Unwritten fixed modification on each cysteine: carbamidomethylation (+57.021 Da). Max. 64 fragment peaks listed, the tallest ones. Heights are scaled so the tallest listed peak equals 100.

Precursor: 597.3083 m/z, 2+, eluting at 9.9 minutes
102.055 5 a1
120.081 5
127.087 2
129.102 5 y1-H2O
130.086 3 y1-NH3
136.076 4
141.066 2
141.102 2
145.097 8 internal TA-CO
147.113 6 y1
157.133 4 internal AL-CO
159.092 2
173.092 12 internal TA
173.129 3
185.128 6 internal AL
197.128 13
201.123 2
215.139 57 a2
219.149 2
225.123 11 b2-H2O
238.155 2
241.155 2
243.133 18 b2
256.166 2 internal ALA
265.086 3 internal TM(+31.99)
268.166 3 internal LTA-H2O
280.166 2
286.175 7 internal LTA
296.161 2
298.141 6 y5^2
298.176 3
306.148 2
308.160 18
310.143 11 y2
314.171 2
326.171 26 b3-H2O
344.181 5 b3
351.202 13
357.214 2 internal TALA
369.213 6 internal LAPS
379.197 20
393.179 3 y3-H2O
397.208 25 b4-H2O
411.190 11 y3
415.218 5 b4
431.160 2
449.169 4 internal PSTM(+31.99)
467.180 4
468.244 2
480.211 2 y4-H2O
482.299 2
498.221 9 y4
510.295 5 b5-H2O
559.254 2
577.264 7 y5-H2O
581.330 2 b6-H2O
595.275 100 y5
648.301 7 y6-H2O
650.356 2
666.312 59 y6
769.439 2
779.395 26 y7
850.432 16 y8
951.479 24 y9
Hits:
* ELTALAPSTM(+31.99)K (strong)
Molecular formula: C50H88N12O19S
Calculated mass: 1192.6009 Da
Precursor error: +0.9 ppm
Backbone bonds with an ion: 9 of 10
Residues whose order the peaks leave open: E1-L2

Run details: Organisms in this study: Dictyostelium discoideum and Salmonella enterica subsp. enterica serovar Typhimurium str. 14028S. Sample details: fraction: gel slice 7. The enzyme used for digestion was trypsin. Mass spectrometer: Q Exactive. Fragmentation method: HCD.